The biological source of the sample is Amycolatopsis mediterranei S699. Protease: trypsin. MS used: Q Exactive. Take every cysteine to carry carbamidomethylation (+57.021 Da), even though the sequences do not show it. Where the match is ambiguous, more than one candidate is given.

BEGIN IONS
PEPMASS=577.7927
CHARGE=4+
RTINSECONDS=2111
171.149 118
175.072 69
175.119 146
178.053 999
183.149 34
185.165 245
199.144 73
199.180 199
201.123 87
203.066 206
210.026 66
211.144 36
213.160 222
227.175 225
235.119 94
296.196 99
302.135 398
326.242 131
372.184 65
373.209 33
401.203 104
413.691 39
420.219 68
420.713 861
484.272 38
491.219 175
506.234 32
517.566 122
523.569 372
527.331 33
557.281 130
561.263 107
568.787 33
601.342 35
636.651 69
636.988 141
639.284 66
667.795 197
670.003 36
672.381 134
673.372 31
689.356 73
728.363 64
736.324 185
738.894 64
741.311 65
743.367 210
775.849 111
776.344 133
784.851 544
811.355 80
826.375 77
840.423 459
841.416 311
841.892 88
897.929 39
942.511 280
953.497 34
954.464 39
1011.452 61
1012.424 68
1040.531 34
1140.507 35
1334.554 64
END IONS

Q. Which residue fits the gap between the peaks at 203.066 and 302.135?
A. The spacing comes out at 99.069. That corresponds to valine (V), residue mass 99.068.

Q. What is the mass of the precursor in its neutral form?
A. 2307.142 Da [(m/z − 1.00728) × 4].

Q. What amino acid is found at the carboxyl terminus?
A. Residue: arginine (R).

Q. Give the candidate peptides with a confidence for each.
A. SDVVLLLPHGHEGQGPDHTSGR (99%)

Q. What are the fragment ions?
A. 784.85: y15^2, 302.14: b3, 523.57: y15^3, 203.07: b2, 667.80: y13^2, 736.32: y14^2, 491.22: y14^3, 175.12: y1, 636.99: y18^3 13C, 776.34: y15-NH3^2, 326.24: int(VLL), 557.28: y5, 775.85: y15-H2O^2, 561.26: y16^3, 401.20: b4, 826.38: y8, 175.07: a2, 636.65: y18^3, 420.22: y4, 639.28: y12^2, 1011.45: y10, 413.69: y8^2, 897.93: y17^2, 1140.51: y11, 373.21: a4, 506.23: y10^2

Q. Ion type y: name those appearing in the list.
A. y1, y4, y5, y8, y10, y11, y12, y13, y14, y15, y16, y17 and y18.

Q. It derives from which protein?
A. Alpha-ketoglutarate decarboxylase (kgd, A0A9R0P5B5), residues 1015 to 1036.

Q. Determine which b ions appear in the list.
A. b2, b3 and b4.